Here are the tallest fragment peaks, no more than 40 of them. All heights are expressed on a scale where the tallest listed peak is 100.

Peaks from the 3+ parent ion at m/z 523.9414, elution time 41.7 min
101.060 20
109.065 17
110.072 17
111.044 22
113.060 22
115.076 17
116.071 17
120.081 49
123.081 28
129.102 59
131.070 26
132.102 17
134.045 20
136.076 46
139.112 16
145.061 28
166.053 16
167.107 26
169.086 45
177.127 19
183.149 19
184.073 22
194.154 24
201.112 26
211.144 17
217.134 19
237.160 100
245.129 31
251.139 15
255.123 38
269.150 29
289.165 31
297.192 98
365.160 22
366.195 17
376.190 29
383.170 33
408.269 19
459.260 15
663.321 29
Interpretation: SNTRFGIAAKYQVD
Confidence: 0.60
Could also be: none of these 0.40
Measured neutral mass: 1568.802 Da
What each peak is: [(120.081, "imm. F"), (136.076, "imm. Y"), (663.321, "b(6)"), (184.073, "b(2)-H2O"), (134.045, "y(1)")]

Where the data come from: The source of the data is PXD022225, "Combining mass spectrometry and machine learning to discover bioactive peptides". The sample was prepared from Mus musculus. Conditions of this sample: material: brain; strain: C57BL/KS; genotype: Lepr db/+; health: lean control; time: age 15 weeks. No protease step here; the peptides were measured undigested. Fragmentation by HCD.